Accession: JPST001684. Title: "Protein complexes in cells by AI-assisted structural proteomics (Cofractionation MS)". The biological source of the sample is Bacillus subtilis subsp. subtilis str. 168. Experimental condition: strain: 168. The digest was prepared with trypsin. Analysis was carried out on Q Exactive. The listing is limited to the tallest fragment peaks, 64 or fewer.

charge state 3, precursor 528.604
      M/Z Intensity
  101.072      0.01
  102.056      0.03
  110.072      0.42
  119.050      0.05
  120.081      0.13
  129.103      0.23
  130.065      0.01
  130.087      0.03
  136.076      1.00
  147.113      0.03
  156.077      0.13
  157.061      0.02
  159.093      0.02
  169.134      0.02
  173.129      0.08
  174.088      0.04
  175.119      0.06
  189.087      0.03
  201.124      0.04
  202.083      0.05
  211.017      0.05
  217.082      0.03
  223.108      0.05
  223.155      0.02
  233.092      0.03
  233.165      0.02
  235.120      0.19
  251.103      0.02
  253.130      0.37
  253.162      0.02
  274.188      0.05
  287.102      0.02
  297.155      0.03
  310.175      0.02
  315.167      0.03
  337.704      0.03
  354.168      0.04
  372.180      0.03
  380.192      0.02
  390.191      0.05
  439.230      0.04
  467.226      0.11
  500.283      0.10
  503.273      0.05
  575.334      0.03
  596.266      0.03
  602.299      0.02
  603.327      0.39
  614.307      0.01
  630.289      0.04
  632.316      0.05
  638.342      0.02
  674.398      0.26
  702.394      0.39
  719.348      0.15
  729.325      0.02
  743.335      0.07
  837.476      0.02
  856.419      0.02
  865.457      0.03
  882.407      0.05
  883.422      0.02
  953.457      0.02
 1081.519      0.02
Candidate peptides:
* IREFGVYSELHPH - 0.99
PTMs: none
Monoisotopic mass: 1582.7892 Da
Protein's organism: Bacillus subtilis
Observed mass: 1582.790 Da
Termini: one end was not made by the enzyme
Ions assigned:
mz,ion
102.056,imm. E
110.072,imm. H
120.081,imm. F
136.076,imm. Y
156.077,y1
189.087,internal SE-CO
217.082,internal SE
223.108,internal YS-CO
233.092,internal YS-H2O
235.120,y2-H2O
251.103,internal YS
253.130,y2
372.180,y3-H2O
380.192,internal ELH
390.191,y3
467.226,internal SELH
503.273,y4
575.334,a5
603.327,b5
614.307,y5-H2O
632.316,y5
674.398,a6
702.394,b6
719.348,y6
865.457,b7
882.407,y7